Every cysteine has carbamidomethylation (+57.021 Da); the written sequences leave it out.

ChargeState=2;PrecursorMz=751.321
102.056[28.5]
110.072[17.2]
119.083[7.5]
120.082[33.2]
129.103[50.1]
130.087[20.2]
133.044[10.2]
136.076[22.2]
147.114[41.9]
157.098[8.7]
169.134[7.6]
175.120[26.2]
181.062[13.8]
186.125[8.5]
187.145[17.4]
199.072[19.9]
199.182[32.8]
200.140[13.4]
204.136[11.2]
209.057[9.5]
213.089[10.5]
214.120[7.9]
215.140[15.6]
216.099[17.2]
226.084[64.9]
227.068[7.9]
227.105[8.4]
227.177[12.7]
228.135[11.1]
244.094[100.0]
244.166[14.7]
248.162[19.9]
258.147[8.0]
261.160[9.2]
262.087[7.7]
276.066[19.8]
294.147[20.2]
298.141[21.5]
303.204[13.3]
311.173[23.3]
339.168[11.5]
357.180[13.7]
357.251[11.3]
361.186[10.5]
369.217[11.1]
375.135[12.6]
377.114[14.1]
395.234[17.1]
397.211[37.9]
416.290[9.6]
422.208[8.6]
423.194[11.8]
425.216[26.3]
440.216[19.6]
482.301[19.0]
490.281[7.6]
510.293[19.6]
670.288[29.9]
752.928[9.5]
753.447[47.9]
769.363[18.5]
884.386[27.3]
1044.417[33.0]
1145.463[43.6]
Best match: ENITCDVCDFTK 0.99
Elemental formula: C61H96N16O24S2; Monoisotopic mass: 1500.6225 Da; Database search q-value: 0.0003; Observed mass: 1500.627 Da
Fragment annotation:
y1	147.114
y2	248.162
y3	395.234
y5	670.288
y6	769.363
y7	884.386
y8	1044.417
y9	1145.463
b2	244.094
b3	357.180
y1-H2O	129.103
y1-NH3	130.087
b2-H2O	226.084
b2-NH3	227.068
b3-H2O	339.168
b4-H2O	440.216
a1	102.056
a2	216.099
internal IT-CO	187.145
internal NI-CO	200.140
internal IT	215.140
internal NI	228.135
internal TC	262.087
internal CD	276.066
internal CDV	375.135
internal TCD	377.114
immonium F	120.082
immonium C(cam)	133.044

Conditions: Taxon: Candida albicans. Sample conditions: material: isolated mitochondria; extract: FASP trypsin digest. Peptides were produced with trypsin as the protease. How were the spectra acquired? On LTQ Orbitrap Elite, using HCD.